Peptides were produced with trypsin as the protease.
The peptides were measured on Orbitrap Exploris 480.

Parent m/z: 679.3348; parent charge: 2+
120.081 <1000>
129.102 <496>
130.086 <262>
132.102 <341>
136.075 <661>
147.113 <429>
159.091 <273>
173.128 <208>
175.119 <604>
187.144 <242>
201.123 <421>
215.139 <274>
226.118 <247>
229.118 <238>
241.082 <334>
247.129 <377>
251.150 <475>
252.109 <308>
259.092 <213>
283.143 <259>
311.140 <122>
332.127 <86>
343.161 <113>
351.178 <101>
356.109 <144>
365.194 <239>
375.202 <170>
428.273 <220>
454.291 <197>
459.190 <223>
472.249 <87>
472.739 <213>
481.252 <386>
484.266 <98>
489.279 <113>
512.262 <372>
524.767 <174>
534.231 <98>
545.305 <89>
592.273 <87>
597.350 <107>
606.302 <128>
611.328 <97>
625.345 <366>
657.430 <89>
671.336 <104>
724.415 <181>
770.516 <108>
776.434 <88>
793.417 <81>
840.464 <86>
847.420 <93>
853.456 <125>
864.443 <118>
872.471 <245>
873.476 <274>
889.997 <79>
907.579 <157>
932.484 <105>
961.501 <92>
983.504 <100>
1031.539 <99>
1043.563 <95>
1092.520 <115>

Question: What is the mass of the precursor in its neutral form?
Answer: 1356.655 Da; that is (m/z − 1.00728) times 2.

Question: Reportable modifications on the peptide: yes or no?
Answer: No modification to report.

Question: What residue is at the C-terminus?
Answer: L/I = leucine or isoleucine.

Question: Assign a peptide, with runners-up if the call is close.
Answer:
#1 LHNFLVEEEDL (0.99)

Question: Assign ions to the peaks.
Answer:
ion	m/z
immonium F	120.081
y1	132.102
y2-H2O	229.118
y2	247.129
b2	251.150
b3	365.194
int. NFL	375.202
a4	484.266
b4	512.262
a5	597.350
b5	625.345
b6	724.415
b7	853.456

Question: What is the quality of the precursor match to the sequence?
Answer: Calculated m/z: 679.3353; error: -0.8 ppm.